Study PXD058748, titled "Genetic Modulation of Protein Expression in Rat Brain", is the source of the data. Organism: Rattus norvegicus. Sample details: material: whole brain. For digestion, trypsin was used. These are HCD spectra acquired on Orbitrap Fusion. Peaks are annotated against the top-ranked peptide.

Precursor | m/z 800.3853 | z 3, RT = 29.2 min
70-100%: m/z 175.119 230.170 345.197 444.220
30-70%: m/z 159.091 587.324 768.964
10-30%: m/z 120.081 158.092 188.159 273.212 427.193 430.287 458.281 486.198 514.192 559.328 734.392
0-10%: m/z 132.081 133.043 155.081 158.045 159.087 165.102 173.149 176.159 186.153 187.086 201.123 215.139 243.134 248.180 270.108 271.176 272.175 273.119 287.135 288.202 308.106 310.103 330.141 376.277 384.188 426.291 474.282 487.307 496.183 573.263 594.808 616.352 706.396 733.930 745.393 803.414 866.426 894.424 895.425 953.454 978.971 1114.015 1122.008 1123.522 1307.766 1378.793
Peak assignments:
ion	m/z
y1	175.12
y4	444.22
y5	573.26
y5++	287.14
y8++	594.81
b1	345.20
b2	458.28
b3	587.32
b4	734.39
b5	894.42
y1-NH3	158.09
y2-NH3	273.12
y3-NH3	330.14
y4-NH3	427.19
a2	430.29
a3	559.33
a4	706.40
a5	866.43
internal-PG	155.08
internal-LE-CO	215.14
internal-LE	243.13
internal-PGD	270.11
internal-FC[Carbamidomethyl]	308.11
internal-EK[TMT6plex]	487.31
internal-FC[Carbamidomethyl]ST	496.18
internal-EEK[TMT6plex]	616.35
internal-EEEK[TMT6plex]	745.39
F immonium	120.08
C(cam) immonium	133.04
cleaved tag	230.17
b5 isotope	895.43
Putative IDs:
1. [TMT6plex]-DLEFC[Carbamidomethyl]STEEEK[TMT6plex]EPGDR (confidence 0.99)
Modified residues: a TMT 6/10/11-plex tag on the N-terminus, carbamidomethylation on C5 and a TMT 6/10/11-plex tag on K11 | Chemical formula: C95[13C]8H161N23[15N]2O38S | Error: -1.0 ppm | Explained intensity: 67% | Bond coverage: 9 of 15 | From protein: La-related protein 7 (Larp7, Q5XI01) | Residues: 330-345 | Neutral mass: 2398.134 Da | Order taken from the database: S6-E8, E9-K11, P13-D15